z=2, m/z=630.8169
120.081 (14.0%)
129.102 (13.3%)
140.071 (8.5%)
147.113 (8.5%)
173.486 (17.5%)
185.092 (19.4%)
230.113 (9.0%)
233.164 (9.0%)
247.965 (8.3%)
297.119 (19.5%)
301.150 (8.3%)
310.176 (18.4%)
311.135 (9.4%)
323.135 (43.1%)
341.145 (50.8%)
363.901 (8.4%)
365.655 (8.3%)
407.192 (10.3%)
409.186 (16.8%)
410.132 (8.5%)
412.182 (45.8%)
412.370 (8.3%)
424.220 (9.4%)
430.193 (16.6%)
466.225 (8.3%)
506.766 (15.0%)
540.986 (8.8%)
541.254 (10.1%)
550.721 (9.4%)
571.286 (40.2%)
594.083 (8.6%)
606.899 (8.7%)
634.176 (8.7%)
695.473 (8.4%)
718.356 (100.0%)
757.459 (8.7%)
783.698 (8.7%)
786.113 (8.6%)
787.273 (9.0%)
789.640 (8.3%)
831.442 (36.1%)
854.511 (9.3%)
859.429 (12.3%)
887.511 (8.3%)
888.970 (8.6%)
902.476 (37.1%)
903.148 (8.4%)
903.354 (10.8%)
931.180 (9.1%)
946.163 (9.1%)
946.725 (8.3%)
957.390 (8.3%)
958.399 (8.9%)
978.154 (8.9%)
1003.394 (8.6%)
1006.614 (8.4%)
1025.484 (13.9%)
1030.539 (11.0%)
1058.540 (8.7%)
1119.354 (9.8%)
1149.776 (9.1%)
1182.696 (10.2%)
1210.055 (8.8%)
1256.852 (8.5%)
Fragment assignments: 147.113 -> y1+ +K; 310.176 -> y2+ +Y; 424.220 -> y3+ +N; 571.286 -> y4+ +F; 718.356 -> y5+ +F; 831.442 -> y6+ +I; 902.476 -> y7+ +A; 1030.539 -> y8+ +Q; 430.193 -> b4+; 129.102 -> y1-H2O+; 407.192 -> y3-NH3+; 341.145 -> b3-H2O+; 412.182 -> b4-H2O+; 230.113 -> internal-TQ; 301.150 -> internal-TQA; 409.186 -> internal-FFN; 120.081 -> imm F
Hits:
#1 ETQAIFFNYK [secure, 99%]
Molecular formula: C60H85N13O17
Calculated monoisotopic mass: 1259.6186 Da
Mass error: +0.5 ppm
Matched intensity: 47%
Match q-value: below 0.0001
Protein: ATP citrate synthase (CHLRE_02g088600v5, A0A2K3E135)
Species: Chlamydomonas reinhardtii
Residues the ladder does not order: E1-T2

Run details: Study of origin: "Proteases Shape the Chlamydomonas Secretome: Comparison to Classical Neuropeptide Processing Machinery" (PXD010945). The sample originates from Chlamydomonas reinhardtii. Recorded for this sample: material: soluble secretome of mating gametes; extract: SDS-PAGE gel slice, tryptic digest. The protease here was trypsin. The peptides were measured on Orbitrap Fusion.